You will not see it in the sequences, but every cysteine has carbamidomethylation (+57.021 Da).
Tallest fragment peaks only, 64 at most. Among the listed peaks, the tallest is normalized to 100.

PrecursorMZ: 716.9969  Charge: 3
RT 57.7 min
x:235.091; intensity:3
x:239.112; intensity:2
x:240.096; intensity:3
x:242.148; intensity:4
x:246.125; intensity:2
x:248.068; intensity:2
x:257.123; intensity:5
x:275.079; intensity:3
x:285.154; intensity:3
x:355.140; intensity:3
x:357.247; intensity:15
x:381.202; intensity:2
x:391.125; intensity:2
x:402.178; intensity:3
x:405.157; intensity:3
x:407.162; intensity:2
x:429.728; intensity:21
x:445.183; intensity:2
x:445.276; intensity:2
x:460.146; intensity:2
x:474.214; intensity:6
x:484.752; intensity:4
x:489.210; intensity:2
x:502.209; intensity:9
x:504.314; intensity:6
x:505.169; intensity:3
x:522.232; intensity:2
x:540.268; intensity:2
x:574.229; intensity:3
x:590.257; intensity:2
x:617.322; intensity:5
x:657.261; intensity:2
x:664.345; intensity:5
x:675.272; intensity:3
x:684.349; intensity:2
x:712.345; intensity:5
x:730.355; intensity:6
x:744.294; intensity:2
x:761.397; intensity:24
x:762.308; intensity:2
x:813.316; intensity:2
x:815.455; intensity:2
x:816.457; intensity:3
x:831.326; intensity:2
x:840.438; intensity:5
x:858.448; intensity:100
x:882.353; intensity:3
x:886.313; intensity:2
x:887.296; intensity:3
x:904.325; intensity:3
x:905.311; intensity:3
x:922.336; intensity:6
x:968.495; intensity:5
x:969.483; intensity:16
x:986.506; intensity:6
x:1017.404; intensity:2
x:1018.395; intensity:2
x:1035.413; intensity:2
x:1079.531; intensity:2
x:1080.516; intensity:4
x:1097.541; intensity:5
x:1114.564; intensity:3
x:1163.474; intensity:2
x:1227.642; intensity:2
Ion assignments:
y3: 357.247
y4: 504.314
y5: 664.345
y6: 761.397
y6^2+: 381.202
y7: 858.448
y7^2+: 429.728
y8: 986.506
y9: 1114.564
y10: 1227.642
b3: 285.154
b4: 445.183
b5: 574.229
b6: 675.272
b7: 762.308
b8: 922.336
b9: 1035.413
b10: 1163.474
y8-NH3: 969.483
y9-NH3: 1097.541
b6-H2O: 657.261
b7-H2O: 744.294
b8-H2O: 904.325
b8-NH3: 905.311
b9-H2O: 1017.404
b9-NH3: 1018.395
int LQ: 242.148
int SC: 248.068
int QQ: 257.123
int NC: 275.079
int PPC: 355.140
int CET: 391.125
int CLQ: 402.178
int PCF: 405.157
int SCLQ: 489.210
int PPCF: 502.209
int NCET: 505.169
int PPCFPL: 712.345
Best candidate: GLNCETSCLQQPPCFPLK (prob. 0.99)
Molecular formula: C91H145N25O29S3
Monoisotopic mass: 2147.9802 Da
Precursor error: -5.3 ppm
Matched intensity: 79%
Backbone bonds with an ion: 13 of 17
Organism: Mus musculus
Specificity: one end was not made by the enzyme
Residues whose order the peaks leave open: G1-N3, P16-K18

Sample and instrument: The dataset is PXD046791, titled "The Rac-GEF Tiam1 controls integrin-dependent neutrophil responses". Organism: Mus musculus. Sample details: material: neutrophils; treatment: fMLP; bait GST-Rac1-G15A; extract: GST-Rac1-G15A pull-down, high-pH reversed-phase fractions. Cleavage enzyme: trypsin. Fragmentation by HCD; spectra measured on Orbitrap Fusion Lumos.